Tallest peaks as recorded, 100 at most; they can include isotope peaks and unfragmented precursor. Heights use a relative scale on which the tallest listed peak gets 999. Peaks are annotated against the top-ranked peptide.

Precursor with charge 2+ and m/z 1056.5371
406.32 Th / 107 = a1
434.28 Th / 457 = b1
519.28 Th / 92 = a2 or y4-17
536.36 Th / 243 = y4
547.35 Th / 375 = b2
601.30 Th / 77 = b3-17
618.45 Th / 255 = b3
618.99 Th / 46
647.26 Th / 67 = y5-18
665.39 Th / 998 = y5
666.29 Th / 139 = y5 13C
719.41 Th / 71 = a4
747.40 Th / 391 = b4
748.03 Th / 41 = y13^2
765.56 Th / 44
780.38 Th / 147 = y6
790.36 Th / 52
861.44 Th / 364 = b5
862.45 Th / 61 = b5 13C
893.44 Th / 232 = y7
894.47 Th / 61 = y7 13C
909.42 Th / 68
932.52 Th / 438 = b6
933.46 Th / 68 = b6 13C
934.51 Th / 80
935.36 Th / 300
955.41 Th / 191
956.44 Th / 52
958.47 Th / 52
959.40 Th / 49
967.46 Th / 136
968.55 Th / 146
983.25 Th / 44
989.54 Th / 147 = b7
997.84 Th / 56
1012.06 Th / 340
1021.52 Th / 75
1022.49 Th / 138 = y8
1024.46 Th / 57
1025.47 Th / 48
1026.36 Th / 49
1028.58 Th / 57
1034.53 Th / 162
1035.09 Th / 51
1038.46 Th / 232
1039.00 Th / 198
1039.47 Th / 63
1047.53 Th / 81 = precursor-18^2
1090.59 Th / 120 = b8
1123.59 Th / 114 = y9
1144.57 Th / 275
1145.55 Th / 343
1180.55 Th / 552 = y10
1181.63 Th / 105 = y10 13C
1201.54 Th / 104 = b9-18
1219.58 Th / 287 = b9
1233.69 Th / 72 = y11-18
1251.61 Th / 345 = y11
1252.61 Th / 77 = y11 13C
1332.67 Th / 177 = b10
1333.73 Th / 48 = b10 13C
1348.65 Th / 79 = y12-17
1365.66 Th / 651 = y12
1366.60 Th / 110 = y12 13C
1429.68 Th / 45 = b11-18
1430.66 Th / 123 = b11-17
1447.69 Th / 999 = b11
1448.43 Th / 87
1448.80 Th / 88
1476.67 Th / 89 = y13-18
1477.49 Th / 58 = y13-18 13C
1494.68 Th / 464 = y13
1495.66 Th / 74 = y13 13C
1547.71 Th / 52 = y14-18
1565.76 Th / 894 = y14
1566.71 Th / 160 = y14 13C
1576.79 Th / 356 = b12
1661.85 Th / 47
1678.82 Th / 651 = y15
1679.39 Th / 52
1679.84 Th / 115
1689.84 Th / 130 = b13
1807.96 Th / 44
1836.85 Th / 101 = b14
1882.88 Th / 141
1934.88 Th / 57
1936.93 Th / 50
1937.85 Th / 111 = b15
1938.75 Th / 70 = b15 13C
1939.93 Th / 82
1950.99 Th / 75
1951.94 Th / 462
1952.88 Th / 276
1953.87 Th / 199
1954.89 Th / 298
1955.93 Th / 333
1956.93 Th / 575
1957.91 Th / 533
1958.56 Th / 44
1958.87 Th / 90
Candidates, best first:
* [+304.2071]-EIAENAGTELDELFTR, probable
Modified residues: a TMTpro tag on the N-terminus
Formula: C85[13C]7H147N21[15N]2O33
Mass error: -5.2 ppm
Bonds covered: 15 of 15
Taxon: Streptomyces formicae
Residues whose order the peaks leave open: none

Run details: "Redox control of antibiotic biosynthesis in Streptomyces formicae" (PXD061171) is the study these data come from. The sample derives from Streptomyces formicae. Recorded for this sample: material: whole-cell biomass; medium: SFM agar; time: 5 days growth. Proteolysis: trypsin. The measurements used Orbitrap Eclipse as the mass spectrometer and CID for fragmentation. Low-resolution MS/MS; allow 0.5 m/z on fragment masses.